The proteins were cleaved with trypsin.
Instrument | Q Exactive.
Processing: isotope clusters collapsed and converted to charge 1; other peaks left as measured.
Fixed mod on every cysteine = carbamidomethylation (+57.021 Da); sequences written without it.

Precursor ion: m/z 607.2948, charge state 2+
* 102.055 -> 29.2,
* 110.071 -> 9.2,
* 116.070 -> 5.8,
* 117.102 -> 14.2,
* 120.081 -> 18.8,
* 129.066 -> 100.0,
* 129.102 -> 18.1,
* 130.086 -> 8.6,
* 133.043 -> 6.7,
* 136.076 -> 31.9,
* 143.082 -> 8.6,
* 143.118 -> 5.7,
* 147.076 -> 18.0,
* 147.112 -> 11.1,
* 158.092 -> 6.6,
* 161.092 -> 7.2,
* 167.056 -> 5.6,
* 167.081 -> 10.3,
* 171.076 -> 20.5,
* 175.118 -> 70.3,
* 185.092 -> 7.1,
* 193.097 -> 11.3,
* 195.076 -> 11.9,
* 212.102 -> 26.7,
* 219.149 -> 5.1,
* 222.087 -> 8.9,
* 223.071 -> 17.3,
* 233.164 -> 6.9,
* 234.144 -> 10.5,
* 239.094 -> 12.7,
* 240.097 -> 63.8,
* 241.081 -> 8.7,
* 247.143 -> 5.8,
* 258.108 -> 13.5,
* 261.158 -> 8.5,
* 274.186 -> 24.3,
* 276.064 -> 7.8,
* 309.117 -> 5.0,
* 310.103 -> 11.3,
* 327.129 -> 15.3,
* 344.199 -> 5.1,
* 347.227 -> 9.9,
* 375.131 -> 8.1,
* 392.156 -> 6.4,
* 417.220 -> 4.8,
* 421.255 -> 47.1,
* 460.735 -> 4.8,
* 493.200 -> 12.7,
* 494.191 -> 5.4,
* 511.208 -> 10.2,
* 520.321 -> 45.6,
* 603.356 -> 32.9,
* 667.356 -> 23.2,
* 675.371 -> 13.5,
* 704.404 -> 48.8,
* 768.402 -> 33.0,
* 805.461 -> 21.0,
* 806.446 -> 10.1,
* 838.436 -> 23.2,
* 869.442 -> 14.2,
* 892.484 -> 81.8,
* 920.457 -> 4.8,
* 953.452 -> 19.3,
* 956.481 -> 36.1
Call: EQSTTM(+15.99)VFVR, near certain, 99%
Mods: oxidation on M6; Monoisotopic mass: 1212.5809 Da; Mass error: -4.8 ppm; Bonds covered: 8 of 9; Precursor neutral mass: 1212.575 Da; Order not shown by the fragments: E1-Q2
Peak identities:
| m/z | ion |
|---|---|
| 175.118 | y1 |
| 274.186 | y2 |
| 421.255 | y3 |
| 520.321 | y4 |
| 667.356 | y5 |
| 768.402 | y6 |
| 869.442 | y7 |
| 956.481 | y8 |
| 258.108 | b2 |
| 158.092 | y1-NH3 |
| 603.356 | y5-CH4SO |
| 704.404 | y6-CH4SO |
| 892.484 | y8-CH4SO |
| 240.097 | b2-H2O |
| 241.081 | b2-NH3 |
| 327.129 | b3-H2O |
| 102.055 | a1 |
| 120.081 | imm(F) |